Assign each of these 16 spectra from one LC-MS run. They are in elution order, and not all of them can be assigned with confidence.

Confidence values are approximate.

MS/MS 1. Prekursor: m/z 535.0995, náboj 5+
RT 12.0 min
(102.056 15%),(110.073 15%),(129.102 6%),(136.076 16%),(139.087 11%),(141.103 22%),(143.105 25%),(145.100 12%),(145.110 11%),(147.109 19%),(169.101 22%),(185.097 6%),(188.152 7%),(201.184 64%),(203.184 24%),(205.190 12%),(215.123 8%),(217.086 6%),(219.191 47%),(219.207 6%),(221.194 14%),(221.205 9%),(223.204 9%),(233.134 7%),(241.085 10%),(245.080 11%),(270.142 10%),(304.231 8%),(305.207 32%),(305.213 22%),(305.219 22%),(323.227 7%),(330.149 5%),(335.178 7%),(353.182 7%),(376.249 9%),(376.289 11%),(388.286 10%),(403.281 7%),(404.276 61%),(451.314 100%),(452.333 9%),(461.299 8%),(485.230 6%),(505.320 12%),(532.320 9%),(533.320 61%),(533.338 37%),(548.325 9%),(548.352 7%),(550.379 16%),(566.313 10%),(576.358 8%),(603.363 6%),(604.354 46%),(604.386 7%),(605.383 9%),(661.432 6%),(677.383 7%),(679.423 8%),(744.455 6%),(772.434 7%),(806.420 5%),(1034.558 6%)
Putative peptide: [iTRAQ8plex]-VEAPATTNVK[iTRAQ8plex]DEEEVK[iTRAQ8plex] - very likely
Formula: C95[13C]21H195N28[15N]3O39
Taxon: Arachis hypogaea
Residues whose order the peaks leave open: P4-A5, T6-E13
Annotated peaks: int PAT (270.142); intact tag (305.207); b1 (404.276); y1 (451.314); int PATTN (485.230); a2 (505.320); b2 (533.320); y2 (550.379); a3 (576.358); b3 (604.354); y3 (679.423); b5 (772.434); y13(2+) (1034.558)

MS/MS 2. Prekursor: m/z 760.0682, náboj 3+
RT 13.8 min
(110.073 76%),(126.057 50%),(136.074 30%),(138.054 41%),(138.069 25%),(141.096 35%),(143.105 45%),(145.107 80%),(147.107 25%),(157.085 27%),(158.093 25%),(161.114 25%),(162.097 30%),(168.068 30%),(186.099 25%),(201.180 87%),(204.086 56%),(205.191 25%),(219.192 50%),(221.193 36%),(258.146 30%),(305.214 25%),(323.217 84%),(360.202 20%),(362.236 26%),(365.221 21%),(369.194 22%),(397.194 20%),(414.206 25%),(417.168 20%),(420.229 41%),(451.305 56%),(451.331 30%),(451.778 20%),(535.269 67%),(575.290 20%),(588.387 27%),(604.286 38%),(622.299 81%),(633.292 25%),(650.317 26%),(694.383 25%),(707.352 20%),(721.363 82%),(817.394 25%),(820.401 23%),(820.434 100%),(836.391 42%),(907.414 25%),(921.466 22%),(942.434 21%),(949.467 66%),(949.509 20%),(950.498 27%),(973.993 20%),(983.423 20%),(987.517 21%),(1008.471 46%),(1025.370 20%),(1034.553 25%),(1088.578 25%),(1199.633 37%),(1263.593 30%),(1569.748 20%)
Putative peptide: [iTRAQ8plex]-DDSVVEIQGESAGVHK[iTRAQ8plex] - very likely
Formula: C83[13C]14H160N26[15N]2O34
Residues whose order the peaks leave open: D1-D2, I7-E10, S11-V14, H15-K16
Annotated peaks: Imm-H (110.073); intact tag (305.214); y6(2+) (451.778); b2 (535.269); y2 (588.387); b3-H2O (604.286); b3 (622.299); b4 (721.363); b5 (820.434); y15-NH3(2+) (921.466); b6 (949.467); y9-NH3 (1199.633)

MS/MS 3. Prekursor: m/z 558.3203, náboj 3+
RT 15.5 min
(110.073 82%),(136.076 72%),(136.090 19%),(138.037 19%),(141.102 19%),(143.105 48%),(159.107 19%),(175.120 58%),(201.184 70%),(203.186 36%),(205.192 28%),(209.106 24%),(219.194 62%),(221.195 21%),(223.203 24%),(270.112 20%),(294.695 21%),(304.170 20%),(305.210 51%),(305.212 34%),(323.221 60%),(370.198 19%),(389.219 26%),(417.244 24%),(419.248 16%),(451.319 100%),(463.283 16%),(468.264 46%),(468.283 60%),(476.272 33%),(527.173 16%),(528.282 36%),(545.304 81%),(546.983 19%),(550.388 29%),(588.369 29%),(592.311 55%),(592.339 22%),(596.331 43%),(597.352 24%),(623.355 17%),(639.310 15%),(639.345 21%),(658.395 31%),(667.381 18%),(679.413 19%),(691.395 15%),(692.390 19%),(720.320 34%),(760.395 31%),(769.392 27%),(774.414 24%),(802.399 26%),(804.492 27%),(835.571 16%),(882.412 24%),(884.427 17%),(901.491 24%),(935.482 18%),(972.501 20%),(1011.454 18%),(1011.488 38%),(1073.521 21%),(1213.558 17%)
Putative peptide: [iTRAQ8plex]-GNYYLGIHK[iTRAQ8plex] - near certain
Formula: C64[13C]14H121N19[15N]2O19
Residues whose order the peaks leave open: G1-N2, L5-G6
Annotated peaks: Imm-H (110.073); Imm-Y (136.076); y2(2+) (294.695); intact tag (305.210); y1 (451.319); b2 (476.272); y2 (588.369); b3 (639.345); b4 (802.399); b6 (972.501)

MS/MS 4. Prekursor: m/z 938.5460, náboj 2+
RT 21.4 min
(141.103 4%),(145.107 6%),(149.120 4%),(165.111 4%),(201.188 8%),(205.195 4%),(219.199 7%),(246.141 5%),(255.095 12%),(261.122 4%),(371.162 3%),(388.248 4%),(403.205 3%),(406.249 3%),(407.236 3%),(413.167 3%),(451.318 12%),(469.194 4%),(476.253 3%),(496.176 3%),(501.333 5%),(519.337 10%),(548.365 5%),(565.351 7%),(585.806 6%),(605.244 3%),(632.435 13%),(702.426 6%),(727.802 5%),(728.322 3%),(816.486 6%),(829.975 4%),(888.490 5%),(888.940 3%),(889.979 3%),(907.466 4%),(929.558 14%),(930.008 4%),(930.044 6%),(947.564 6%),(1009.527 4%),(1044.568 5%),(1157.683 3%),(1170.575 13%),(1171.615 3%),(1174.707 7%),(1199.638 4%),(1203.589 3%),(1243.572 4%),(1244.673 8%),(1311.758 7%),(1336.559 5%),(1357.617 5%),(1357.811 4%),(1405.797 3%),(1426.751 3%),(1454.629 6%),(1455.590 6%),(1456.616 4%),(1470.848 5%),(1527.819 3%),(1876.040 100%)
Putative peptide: [iTRAQ8plex]-TIISLDLNHNK[iTRAQ8plex] - near certain
Formula: C69[13C]14H142N22[15N]2O24
Taxon: Arachis hypogaea
Residues whose order the peaks leave open: S4-L5, L7-N8
Annotated peaks: y1 (451.318); b2-H2O (501.333); b2 (519.337); y2 (565.351); b3 (632.435); y3 (702.426); y5 (929.558); precursor-NH3(2+) (930.044); b6 (947.564); y6 (1044.568); b8-NH3 (1157.683); b8 (1174.707); y8 (1244.673); b9 (1311.758); y10 (1470.848)

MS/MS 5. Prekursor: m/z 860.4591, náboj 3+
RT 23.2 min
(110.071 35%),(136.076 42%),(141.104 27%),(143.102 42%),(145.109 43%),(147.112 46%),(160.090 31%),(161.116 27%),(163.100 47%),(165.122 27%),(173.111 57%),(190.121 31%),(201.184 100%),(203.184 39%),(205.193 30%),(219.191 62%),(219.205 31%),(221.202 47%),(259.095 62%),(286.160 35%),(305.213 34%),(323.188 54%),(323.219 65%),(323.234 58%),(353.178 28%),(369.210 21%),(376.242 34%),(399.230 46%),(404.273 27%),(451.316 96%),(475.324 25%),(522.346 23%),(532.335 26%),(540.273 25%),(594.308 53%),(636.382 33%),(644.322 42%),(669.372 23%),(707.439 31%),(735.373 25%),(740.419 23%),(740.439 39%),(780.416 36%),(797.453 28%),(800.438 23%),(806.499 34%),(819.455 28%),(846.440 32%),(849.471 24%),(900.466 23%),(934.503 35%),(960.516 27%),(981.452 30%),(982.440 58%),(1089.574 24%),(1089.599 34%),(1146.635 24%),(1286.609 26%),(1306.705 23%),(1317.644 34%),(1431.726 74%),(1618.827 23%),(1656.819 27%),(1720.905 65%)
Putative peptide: [iTRAQ8plex]-AVGHAGYEVGADVSGVVAGGAK[iTRAQ8plex] - near certain
Formula: C99[13C]14H183N31[15N]2O35
Taxon: Arachis hypogaea
Residues whose order the peaks leave open: H4-A5, V9-D12, V13-V16
Annotated peaks: Imm-H (110.071); Imm-Y (136.076); intact tag (305.213); b1 (376.242); b6(2+) (399.230); y1 (451.316); b2 (475.324); y2 (522.346); b3 (532.335); y4 (636.382); y5 (707.439); b5 (740.439); b6 (797.453); y6 (806.499); b7 (960.516); b8 (1089.574); b12 (1431.726); b15-H2O (1656.819)

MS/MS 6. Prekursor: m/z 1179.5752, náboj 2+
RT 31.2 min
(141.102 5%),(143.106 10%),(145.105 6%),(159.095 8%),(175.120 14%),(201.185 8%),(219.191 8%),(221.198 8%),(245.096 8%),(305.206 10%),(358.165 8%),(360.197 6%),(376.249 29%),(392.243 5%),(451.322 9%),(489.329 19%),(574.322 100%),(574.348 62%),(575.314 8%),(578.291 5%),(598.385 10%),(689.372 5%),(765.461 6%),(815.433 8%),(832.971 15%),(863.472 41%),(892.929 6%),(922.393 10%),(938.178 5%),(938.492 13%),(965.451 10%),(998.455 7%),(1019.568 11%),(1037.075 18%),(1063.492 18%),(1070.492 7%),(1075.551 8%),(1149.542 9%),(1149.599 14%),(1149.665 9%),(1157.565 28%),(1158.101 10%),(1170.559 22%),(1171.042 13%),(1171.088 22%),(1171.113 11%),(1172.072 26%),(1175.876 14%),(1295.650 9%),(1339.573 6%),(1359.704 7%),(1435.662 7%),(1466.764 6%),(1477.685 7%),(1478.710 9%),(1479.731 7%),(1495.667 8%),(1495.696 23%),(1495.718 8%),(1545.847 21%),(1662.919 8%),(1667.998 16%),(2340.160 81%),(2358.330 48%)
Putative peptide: [iTRAQ8plex]-AITSADRFEMWGDGLQTR - very likely
Formula: C95[13C]7H160N29[15N]O32S
Taxon: Arachis hypogaea
Residues whose order the peaks leave open: T3-D6, F8-E9, M10-D13, G14-T17
Annotated peaks: Imm-W (159.095); y1 (175.120); b1 (376.249); b2 (489.329); y5 (574.322); b6 (863.472); b13(2+) (892.929); b7 (1019.568); y9 (1063.492); b8-NH3 (1149.599); precursor-H2O(2+) (1170.559); precursor-NH3(2+) (1171.088); y12-H2O (1477.685); y12 (1495.718)

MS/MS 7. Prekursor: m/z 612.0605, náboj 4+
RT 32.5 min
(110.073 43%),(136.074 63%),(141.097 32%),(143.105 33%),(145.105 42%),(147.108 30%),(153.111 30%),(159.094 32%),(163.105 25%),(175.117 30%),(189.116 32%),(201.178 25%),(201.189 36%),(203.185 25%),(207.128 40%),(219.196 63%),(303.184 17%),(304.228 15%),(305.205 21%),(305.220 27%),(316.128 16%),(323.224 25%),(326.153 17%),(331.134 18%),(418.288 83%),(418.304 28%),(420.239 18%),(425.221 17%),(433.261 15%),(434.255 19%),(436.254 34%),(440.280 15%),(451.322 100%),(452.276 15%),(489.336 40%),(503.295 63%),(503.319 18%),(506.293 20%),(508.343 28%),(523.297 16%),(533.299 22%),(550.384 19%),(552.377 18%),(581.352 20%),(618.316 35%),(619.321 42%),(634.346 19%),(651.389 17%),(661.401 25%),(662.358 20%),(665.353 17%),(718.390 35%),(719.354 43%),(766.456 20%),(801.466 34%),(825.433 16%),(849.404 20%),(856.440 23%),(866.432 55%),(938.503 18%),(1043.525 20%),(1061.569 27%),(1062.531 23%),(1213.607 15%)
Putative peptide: [iTRAQ8plex]-IANDTNAGLGSYVFTNSIQR - very likely
Formula: C99[13C]7H169N30[15N]O35
Taxon: Arachis hypogaea
Residues whose order the peaks leave open: N3-D4, T5-G8, L9-N16, S17-Q19
Annotated peaks: Imm-Y (136.074); y1 (175.117); b1 (418.304); b2 (489.336); y4 (503.295); b4 (718.390); b8-H2O (1043.525); b8 (1061.569)

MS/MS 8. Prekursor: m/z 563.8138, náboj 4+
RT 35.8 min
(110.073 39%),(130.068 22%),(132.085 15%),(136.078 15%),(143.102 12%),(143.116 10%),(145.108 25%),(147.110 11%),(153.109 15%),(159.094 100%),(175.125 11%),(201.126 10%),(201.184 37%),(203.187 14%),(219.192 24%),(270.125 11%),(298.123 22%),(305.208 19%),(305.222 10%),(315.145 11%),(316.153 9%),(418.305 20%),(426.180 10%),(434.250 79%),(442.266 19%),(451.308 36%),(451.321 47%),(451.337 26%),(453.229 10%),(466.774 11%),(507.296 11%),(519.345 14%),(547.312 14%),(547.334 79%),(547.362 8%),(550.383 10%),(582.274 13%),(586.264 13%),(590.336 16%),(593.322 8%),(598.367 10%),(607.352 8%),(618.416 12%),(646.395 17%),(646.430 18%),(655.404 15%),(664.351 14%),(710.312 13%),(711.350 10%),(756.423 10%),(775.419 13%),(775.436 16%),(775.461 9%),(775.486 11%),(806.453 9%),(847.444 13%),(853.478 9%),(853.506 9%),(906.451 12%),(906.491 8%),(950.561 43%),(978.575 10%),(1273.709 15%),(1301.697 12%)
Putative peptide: [iTRAQ8plex]-ELVEWQVNPPTGFK[iTRAQ8plex] - near certain
Formula: C91[13C]14H162N24[15N]2O28
Taxon: Arachis hypogaea
Residues whose order the peaks leave open: W5-N8, P10-T11, G12-F13
Annotated peaks: Imm-W (159.094); b1 (434.250); y1 (451.321); y6-H2O(2+) (466.774); a2 (519.345); b2 (547.334); a3 (618.416); b3 (646.395); y3 (655.404); b4 (775.461); y12(2+) (853.478); y5 (853.506); y6 (950.561); y9-H2O (1273.709)

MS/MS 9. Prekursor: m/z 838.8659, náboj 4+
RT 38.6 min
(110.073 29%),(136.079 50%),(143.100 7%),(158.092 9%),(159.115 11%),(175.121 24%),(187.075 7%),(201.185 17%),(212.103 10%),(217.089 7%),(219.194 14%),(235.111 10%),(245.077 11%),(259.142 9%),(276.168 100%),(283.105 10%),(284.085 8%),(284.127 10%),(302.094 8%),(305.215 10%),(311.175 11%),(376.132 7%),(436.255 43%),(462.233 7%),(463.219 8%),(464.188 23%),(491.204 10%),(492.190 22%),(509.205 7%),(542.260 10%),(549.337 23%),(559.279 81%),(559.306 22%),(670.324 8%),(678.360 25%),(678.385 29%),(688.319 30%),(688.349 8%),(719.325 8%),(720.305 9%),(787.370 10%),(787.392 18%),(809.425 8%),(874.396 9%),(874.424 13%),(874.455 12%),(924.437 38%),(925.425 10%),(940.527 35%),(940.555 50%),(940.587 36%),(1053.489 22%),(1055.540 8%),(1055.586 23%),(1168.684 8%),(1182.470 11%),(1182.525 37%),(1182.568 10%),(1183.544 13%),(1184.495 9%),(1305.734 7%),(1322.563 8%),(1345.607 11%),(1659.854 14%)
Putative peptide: [iTRAQ8plex]-MLEMDEEYQGNVEASGEDFSVEPADTR - near certain
Formula: C133[13C]7H214N35[15N]O55S2
Residues whose order the peaks leave open: Q9-S15, G16-F19, A24-D25
Annotated peaks: Imm-Y (136.079); y1-NH3 (158.092); y1 (175.121); int DE (245.077); y2-NH3 (259.142); y2 (276.168); intact tag (305.215); b1 (436.255); y4 (462.233); int FSVE (463.219); y5-NH3 (542.260); b2 (549.337); y5 (559.279); y6-H2O (670.324); b3 (678.385); y6 (688.319); y7 (787.392); b4 (809.425); y8 (874.424); b5 (924.437); b6 (1053.489); b7 (1182.525); y12 (1322.563); b8 (1345.607)

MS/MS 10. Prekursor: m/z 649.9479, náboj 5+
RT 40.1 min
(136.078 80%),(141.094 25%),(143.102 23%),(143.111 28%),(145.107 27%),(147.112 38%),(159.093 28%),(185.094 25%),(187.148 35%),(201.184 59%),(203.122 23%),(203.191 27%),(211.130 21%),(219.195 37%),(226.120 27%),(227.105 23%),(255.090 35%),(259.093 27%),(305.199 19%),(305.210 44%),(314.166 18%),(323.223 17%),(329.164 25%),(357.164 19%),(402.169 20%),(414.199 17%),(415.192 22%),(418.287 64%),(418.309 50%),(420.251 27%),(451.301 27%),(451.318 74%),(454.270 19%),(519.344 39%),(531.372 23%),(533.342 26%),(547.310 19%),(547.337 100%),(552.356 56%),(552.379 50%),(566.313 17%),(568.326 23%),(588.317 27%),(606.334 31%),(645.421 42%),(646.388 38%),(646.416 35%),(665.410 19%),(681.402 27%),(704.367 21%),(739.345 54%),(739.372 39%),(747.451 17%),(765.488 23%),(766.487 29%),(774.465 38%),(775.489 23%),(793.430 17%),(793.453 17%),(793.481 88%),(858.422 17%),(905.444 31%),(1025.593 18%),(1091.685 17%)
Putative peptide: [iTRAQ8plex]-LEVFPPQSTLDPSIYGDQTSTITK[iTRAQ8plex] - very likely
Formula: C132[13C]14H233N33[15N]2O47
Residues whose order the peaks leave open: L1-E2, P5-S20, T21-I22
Annotated peaks: Imm-Y (136.078); intact tag (305.210); int PQST (414.199); y1 (451.318); a2 (519.344); b2 (547.337); y2 (552.356); b3 (646.416); y4 (766.487); b4 (793.481)

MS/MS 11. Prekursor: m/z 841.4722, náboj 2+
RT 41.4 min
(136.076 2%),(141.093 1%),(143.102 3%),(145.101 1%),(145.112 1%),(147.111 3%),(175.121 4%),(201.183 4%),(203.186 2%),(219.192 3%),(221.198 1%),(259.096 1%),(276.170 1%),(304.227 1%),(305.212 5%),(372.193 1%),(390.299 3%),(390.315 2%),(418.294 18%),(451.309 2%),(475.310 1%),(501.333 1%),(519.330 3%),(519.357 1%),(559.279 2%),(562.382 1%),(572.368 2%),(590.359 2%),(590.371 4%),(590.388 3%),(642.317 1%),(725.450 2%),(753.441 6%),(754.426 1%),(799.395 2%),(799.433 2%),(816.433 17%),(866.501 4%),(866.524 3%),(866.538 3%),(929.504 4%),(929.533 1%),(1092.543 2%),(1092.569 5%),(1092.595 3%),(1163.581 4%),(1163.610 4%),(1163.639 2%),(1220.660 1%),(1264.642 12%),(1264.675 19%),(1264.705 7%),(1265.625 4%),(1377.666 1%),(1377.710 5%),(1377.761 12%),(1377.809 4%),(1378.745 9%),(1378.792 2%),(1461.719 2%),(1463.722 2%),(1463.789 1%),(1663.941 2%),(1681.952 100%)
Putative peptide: [iTRAQ8plex]-ITAYLPSGGPFVR - near certain
Formula: C72[13C]7H124N19[15N]O20
Residues whose order the peaks leave open: P6-V12
Annotated peaks: Imm-Y (136.076); y1 (175.121); intact tag (305.212); a1 (390.299); b1 (418.294); b2-H2O (501.333); a3 (562.382); b3-H2O (572.368); b3 (590.388); a4 (725.450); b4 (753.441); y8-NH3 (799.395); y8 (816.433); b5 (866.524); y9 (929.533); y10 (1092.595); y11 (1163.610); y12 (1264.675); precursor (1681.952)

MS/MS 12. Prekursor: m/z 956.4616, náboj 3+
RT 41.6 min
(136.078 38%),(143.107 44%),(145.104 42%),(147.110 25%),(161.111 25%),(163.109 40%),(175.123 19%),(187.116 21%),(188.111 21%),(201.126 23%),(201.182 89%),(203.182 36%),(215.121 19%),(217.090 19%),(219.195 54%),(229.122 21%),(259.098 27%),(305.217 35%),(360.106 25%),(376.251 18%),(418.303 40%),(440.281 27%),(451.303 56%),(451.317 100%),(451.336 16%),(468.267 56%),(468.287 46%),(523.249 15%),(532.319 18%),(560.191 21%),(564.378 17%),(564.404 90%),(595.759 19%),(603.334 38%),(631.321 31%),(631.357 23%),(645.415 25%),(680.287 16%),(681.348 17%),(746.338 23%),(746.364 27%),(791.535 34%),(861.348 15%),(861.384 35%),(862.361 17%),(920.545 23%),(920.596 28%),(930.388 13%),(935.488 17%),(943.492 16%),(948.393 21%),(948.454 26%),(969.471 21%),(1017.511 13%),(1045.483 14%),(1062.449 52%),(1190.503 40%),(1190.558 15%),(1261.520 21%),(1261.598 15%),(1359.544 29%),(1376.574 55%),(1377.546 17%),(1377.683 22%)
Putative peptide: [iTRAQ8plex]-YYDDSNQADIDEDVENLIK[iTRAQ8plex] - very likely
Formula: C110[13C]14H191N29[15N]2O46
Residues whose order the peaks leave open: Y2-D3, S5-N6, A8-D9, I10-E15, N16-L17
Annotated peaks: Imm-Y (136.078); a1 (440.281); y1 (451.317); b1 (468.267); y2 (564.404); a2 (603.334); y9-NH3(2+) (681.348); b3 (746.364); y4 (791.535); b4 (861.384); b6 (1062.449); b7 (1190.503); b9-NH3 (1359.544); b9 (1376.574)

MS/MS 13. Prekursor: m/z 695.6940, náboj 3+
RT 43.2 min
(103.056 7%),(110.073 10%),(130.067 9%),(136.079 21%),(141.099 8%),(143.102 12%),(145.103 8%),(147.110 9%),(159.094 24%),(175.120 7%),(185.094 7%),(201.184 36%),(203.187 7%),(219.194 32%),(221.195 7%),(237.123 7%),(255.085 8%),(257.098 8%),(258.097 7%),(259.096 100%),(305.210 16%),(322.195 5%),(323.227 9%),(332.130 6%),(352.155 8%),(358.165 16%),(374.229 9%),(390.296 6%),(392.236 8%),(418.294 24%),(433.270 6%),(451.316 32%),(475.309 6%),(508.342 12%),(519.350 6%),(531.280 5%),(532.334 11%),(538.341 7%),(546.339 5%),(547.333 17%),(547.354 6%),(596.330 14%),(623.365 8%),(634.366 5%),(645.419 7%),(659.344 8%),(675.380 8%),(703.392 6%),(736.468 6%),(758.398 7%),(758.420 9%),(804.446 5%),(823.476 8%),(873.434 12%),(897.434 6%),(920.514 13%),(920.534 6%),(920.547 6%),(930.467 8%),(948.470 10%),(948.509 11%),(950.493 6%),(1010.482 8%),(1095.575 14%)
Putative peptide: [iTRAQ8plex]-LEQESGFFFNMK[iTRAQ8plex] - near certain
Formula: C82[13C]14H145N21[15N]2O26S
Residues whose order the peaks leave open: Q3-E4, S5-G6, F8-M11
Annotated peaks: a1 (390.296); b1 (418.294); y1 (451.316); a2 (519.350); b2 (547.333); b4 (804.446); b6-H2O (930.467); b6 (948.509); b7 (1095.575)

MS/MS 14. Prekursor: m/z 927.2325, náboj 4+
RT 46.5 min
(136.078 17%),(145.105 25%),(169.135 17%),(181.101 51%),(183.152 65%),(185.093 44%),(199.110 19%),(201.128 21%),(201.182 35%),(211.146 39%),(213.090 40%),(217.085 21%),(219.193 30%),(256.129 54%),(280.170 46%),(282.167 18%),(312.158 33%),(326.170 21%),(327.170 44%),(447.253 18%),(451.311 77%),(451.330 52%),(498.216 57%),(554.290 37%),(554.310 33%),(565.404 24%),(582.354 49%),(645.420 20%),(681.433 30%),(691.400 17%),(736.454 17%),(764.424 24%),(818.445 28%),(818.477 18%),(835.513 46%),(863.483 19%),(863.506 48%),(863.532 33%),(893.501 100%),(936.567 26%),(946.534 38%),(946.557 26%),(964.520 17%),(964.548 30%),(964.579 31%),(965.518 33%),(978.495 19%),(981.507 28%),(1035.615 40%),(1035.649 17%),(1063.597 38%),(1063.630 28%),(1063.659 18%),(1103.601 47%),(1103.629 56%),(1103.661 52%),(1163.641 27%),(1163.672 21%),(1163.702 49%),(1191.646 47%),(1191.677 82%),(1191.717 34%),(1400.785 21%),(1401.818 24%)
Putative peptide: [Acetyl]-AAAAARPLVTVQPLDGDMATDAQPTVPLPDVMK[iTRAQ8plex] - near certain
Formula: C155[13C]7H269N42[15N]O51S2
Residues whose order the peaks leave open: A1-A2, P7-V9, P13-L14, D15-Q23, P24-V26, P27-L28, P29-D30
Annotated peaks: b2 (185.093); b3 (256.129); int PLD (326.170); b4 (327.170); y5(2+) (447.253); y1 (451.311); int PLDGD (498.216); b6 (554.310); y2 (582.354); y3 (681.433); a9 (835.513); b9 (863.506); y5 (893.501); b10-H2O (946.557); b10 (964.548); b11 (1063.630); y28(3+) (1103.601); y7 (1103.629); b12 (1191.677); y10 (1400.785); b14 (1401.818)

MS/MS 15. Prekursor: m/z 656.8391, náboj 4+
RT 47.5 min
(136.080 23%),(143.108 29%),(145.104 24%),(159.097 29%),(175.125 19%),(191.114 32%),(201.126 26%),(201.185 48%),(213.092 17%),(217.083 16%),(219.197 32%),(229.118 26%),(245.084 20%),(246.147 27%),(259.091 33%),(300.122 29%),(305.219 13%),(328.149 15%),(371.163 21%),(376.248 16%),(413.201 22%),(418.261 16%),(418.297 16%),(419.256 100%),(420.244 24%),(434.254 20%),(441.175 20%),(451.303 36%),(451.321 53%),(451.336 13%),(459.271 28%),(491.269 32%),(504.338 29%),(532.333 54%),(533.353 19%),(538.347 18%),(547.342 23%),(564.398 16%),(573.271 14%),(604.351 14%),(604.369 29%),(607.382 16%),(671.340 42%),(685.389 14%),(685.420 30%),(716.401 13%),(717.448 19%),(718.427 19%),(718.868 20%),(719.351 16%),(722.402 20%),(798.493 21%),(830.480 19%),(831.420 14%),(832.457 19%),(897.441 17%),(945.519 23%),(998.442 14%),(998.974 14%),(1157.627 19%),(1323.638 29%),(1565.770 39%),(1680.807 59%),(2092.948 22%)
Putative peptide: [iTRAQ8plex]-NLPSDIDEISGWRDDLFTAR - likely
Annotated peaks: int LPSD (413.201); b1 (419.256); a2 (504.338); b2 (532.333); y12(2+) (718.868); y15(2+) (897.441); y11 (1323.638); y13 (1565.770); y14 (1680.807)

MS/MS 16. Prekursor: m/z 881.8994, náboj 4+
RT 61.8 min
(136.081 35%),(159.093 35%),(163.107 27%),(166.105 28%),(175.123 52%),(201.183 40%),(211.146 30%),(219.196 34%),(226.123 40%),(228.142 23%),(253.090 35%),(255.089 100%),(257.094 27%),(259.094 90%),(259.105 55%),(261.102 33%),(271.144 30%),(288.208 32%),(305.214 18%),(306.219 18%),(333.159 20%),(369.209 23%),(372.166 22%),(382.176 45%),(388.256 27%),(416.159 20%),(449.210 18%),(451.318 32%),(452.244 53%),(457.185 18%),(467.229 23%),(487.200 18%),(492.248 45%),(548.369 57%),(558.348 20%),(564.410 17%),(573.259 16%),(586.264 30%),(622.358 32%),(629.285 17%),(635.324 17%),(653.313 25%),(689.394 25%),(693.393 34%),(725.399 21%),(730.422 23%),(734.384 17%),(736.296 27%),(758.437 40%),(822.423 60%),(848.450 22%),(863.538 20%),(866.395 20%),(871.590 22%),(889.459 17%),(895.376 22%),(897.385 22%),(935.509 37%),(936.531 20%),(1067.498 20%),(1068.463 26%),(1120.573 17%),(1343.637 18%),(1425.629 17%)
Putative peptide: [iTRAQ8plex]-M[Oxidation]GIAELMEDDVQFVMLGSGNPAYEDWMR - very likely
Formula: C146[13C]7H234N37[15N]O49S4
Residues whose order the peaks leave open: G2-I3, M7-D10, V11-Y23, E24-D25, W26-R28
Annotated peaks: Imm-W (159.093); b1 (452.244); y3 (492.248); b3-CH4SO (558.348); b3 (622.358); b4 (693.393); y5 (736.296); b5 (822.423); b6 (935.509); b10 (1425.629)

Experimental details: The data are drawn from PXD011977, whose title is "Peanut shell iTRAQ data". Source organism: Arachis hypogaea. Sample conditions: run type: fraction series; material: shell; extract: high-pH reversed-phase peptide fraction; itraq channels: mixed treatment conditions. The digest was prepared with trypsin. For these measurements the instrument was TripleTOF 5600.